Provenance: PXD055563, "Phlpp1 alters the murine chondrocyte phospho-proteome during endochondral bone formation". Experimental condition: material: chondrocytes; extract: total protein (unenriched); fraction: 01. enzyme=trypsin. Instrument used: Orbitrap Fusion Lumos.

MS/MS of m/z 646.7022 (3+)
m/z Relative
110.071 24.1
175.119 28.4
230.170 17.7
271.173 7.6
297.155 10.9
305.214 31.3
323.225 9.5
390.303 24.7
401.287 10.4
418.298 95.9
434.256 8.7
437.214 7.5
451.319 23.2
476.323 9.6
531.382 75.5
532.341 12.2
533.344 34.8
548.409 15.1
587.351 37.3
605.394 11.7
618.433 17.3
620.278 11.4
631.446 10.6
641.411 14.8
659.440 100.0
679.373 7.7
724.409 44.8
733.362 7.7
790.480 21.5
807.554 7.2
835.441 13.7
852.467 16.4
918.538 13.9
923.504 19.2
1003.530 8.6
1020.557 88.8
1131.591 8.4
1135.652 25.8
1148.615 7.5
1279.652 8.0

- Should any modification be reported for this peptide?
  Yes, modified as follows: a TMTpro tag on the N-terminus.

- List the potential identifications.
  {"(+304.21)-LLQMQPAQHGEIIR": 0.99}

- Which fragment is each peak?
  - 175.12: y1
- 401.29: y3
- 587.35: y5
- 724.41: y6
- 852.47: y7
- 923.50: y8
- 1020.56: y9
- 1148.62: y10
- 1279.65: y11
- 418.30: b1
- 531.38: b2
- 659.44: b3
- 790.48: b4
- 918.54: b5
- 271.17: y2-17
- 835.44: y7-17
- 1003.53: y9-17
- 1131.59: y10-17
- 390.30: a1
- 631.45: a3
- 297.16: internal QPA
- 437.21: internal HGEI
- 620.28: internal PAQHGE
- 110.07: imm H
- 305.21: intact tag

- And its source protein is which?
  AP-3 complex subunit beta-1 (Ap3b1, Q9Z1T1), residues 469 to 482.

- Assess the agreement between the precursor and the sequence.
  Theoretical m/z = 646.7020, thus error = +0.3 ppm.

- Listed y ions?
  y1, y3, y5, y6, y7, y8, y9, y10 and y11.